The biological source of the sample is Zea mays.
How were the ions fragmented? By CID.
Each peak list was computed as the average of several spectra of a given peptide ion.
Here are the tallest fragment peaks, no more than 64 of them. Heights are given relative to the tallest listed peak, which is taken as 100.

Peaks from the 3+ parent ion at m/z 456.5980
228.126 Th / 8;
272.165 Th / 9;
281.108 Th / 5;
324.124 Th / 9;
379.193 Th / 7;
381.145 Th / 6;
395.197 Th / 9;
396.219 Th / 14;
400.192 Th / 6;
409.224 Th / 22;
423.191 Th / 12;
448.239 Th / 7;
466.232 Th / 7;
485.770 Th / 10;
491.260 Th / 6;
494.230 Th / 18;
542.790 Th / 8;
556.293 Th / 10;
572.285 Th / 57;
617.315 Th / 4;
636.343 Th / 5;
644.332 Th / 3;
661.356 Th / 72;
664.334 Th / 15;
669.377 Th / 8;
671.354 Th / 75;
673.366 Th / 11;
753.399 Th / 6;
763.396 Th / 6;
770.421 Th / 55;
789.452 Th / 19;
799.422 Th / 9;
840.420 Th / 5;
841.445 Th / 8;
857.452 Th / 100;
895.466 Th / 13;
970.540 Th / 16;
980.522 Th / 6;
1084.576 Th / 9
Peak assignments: y7 857.452, y5 671.354, y4 572.285, y6 770.421, y3 409.224, y8 970.540, y8²⁺ 485.770, y2 272.165, y9 1084.576, y9²⁺ 542.790, internal-VYH 400.192, y6-NH3 753.399, y7-NH3 840.420
Ranking: {"ALVNLSVVYHPR": "confident, 99%"}
PTMs: none; Elemental formula: C63H102N18O16; Intensity explained: 56%; Backbone bonds with an ion: 8 of 11; Order not fixed by the main ion series: A1-V3, P11-R12